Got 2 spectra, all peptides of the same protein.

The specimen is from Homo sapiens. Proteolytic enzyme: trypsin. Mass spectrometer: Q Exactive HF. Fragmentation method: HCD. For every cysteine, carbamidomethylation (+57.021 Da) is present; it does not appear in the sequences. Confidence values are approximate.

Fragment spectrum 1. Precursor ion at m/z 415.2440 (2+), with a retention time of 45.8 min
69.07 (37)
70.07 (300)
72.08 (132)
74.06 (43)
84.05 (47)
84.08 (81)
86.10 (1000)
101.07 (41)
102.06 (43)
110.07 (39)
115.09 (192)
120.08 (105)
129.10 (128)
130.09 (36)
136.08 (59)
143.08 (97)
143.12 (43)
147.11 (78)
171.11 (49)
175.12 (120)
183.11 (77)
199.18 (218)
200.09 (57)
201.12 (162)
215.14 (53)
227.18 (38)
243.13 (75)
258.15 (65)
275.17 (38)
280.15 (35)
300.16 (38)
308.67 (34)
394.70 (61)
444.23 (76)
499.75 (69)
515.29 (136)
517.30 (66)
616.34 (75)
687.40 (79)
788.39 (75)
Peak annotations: 147.11 y(1) +K, 275.17 y(2) +Q, 517.30 y(4) +EI, 687.40 y(6) +GI, 143.08 b(2) +AA, 129.10 y(1)-H2O, 130.09 y(1)-NH3, 258.15 y(2)-NH3, 115.09 a(2), 300.16 internal GIE, 84.05 imm. E-H2O, 84.08 imm. K-NH3, 86.10 imm. L/I, 101.07 imm. Q, 102.06 imm. E
What it could be:
- AAGIEIQK (98%)

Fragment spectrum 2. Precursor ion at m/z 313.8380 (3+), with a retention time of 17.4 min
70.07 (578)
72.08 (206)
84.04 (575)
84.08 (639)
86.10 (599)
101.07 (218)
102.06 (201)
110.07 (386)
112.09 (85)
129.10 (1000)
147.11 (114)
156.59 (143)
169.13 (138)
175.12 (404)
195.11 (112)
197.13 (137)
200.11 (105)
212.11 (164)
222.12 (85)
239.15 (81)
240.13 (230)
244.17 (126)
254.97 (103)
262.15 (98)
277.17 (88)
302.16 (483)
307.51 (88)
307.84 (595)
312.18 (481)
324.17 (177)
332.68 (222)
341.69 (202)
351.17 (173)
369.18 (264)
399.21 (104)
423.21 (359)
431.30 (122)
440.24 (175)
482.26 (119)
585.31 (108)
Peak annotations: 175.12 y(1) +R, 312.18 y(2) +H, 156.59 y(2)++, 440.24 y(3) +Q, 277.17 y(4)++ +L, 341.69 y(5)++ +E, 423.21 y(3)-NH3, 212.11 y(3)-NH3++, 332.68 y(5)-H2O++, 240.13 b(2)-H2O, 369.18 b(3)-H2O, 482.26 b(4)-H2O, 102.06 a(1), 307.84 p-H2O+++, 84.04 imm. E-H2O, 84.08 imm. K-NH3, 86.10 imm. L/I, 101.07 imm. Q, 110.07 imm. H, 112.09 imm. R-NH3
What it could be:
- EKELQHR (99%)

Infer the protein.
Cell division cycle 5-like protein (CDC5L, Q99459).

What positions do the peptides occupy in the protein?
AAGIEIQK (193-200), EKELQHR (781-787).

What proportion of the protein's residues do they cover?
They account for 15 of the protein's 802 residues (2%).